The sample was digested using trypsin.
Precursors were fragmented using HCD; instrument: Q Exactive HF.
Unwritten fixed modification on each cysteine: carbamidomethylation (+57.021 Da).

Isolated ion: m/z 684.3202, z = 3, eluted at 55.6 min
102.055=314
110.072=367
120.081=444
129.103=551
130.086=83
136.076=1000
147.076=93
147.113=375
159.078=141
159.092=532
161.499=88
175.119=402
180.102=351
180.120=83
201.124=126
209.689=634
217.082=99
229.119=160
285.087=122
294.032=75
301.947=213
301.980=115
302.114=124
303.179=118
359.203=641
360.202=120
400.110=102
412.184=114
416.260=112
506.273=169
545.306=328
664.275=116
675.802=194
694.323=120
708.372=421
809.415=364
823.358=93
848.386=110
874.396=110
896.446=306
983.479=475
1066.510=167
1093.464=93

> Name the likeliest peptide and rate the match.
QHEGELESSASSTYELQR 90%

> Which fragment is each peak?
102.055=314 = Imm-E
110.072=367 = Imm-H
120.081=444 = n/a
129.103=551 = n/a
130.086=83 = n/a
136.076=1000 = Imm-Y
147.076=93 = n/a
147.113=375 = n/a
159.078=141 = n/a
159.092=532 = n/a
161.499=88 = n/a
175.119=402 = y1
180.102=351 = n/a
180.120=83 = n/a
201.124=126 = n/a
209.689=634 = n/a
217.082=99 = n/a
229.119=160 = n/a
285.087=122 = n/a
294.032=75 = n/a
301.947=213 = n/a
301.980=115 = n/a
302.114=124 = n/a
303.179=118 = y2
359.203=641 = n/a
360.202=120 = n/a
400.110=102 = n/a
412.184=114 = b7^2+
416.260=112 = y3
506.273=169 = n/a
545.306=328 = y4
664.275=116 = n/a
675.802=194 = n/a
694.323=120 = b6
708.372=421 = y5
809.415=364 = y6
823.358=93 = b7
848.386=110 = n/a
874.396=110 = n/a
896.446=306 = y7
983.479=475 = y8
1066.510=167 = n/a
1093.464=93 = n/a